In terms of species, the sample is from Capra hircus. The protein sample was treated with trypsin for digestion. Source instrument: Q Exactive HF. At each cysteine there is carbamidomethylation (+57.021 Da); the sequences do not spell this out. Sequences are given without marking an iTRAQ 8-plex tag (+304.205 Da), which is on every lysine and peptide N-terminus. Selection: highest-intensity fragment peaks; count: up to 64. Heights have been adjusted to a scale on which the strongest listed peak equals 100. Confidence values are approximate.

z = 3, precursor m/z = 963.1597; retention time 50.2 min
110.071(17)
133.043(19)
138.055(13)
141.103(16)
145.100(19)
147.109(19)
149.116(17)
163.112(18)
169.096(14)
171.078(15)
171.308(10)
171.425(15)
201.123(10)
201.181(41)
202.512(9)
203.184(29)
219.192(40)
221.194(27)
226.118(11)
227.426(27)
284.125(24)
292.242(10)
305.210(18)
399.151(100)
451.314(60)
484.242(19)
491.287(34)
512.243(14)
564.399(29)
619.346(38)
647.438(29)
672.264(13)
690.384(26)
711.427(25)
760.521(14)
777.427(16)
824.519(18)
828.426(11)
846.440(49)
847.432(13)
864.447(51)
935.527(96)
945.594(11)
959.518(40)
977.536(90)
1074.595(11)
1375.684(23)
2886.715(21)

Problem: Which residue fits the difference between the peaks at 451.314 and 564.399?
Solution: Observed difference: 113.085. Matching residue: leucine or isoleucine (L/I). Residue mass: 113.084.

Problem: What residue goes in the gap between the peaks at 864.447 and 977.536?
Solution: A gap of 113.089 fits leucine or isoleucine (L/I), residue mass 113.084.

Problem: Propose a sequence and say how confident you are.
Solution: WQASSLPADDLCTENAIM[Oxidation]LK (confident)

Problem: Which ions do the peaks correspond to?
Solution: y(1) (451.31), y(2) (564.40), y(3) (711.43), y(4) (824.52), b(1) (491.29), b(2) (619.35), b(3) (690.38), b(4) (777.43), b(5) (864.45), b(6) (977.54), b(7) (1074.60), b(10) (1375.68), y(3)-CH4SO (647.44), y(4)-CH4SO (760.52), y(6)-CH4SO (945.59), b(5)-H2O (846.44), b(5)-NH3 (847.43), b(6)-H2O (959.52), internal PA-CO (141.10), internal PA (169.10), internal SL (201.12), internal PAD (284.13), internal PADD (399.15), internal PADDLC (672.26), C(cam) immonium (133.04), cleaved tag (305.21)